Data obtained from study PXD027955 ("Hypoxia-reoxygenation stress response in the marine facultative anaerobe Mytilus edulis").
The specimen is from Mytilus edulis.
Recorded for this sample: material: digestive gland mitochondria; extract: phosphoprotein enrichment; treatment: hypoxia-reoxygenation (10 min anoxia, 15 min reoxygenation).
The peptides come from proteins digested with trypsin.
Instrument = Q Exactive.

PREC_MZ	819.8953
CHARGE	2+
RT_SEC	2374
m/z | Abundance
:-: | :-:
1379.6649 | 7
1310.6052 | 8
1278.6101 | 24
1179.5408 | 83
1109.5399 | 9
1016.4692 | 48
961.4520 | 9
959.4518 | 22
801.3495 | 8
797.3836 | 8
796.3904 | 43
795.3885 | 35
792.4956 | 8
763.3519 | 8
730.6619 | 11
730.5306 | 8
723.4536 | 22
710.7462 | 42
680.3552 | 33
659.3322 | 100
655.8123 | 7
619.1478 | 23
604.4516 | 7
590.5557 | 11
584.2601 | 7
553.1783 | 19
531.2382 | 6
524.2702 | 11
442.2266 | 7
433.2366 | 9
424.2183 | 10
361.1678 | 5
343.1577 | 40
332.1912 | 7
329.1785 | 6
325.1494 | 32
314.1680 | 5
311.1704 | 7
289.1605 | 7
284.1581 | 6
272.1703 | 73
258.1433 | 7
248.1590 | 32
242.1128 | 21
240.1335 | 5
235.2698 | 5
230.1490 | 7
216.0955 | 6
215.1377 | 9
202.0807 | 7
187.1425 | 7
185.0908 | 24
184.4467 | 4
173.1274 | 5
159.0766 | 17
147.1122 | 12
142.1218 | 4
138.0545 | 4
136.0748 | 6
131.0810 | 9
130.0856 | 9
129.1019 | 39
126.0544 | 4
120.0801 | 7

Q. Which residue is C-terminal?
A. K (lysine).

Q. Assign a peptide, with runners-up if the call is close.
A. SATTVYGYHPETGQK (99%)

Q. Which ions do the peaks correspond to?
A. y1-H2O at 129.1019, y1-NH3 at 130.0856, a2 at 131.0810, imm(Y) at 136.0748, y1 at 147.1122, b2 at 159.0766, b3-H2O at 242.1128, y2-NH3 at 258.1433, y3 at 332.1912, b4-H2O at 343.1577, b4 at 361.1678, y4 at 433.2366, b5-H2O at 442.2266, y6 at 659.3322, y7 at 796.3904, y8 at 959.4518, y9 at 1016.4692, y10 at 1179.5408, y11 at 1278.6101, y12 at 1379.6649

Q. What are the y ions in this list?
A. y1, y3, y4, y6, y7, y8, y9, y10, y11 and y12.

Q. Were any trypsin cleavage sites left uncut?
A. Zero.

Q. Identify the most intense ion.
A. The annotation at m/z 659.3322 is y6, which stands for the last 6 residues (PETGQK), charge 1+.

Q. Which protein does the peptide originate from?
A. FLAD1 (MEDL_49640, A0A8S3U0L2), residues 127 to 141.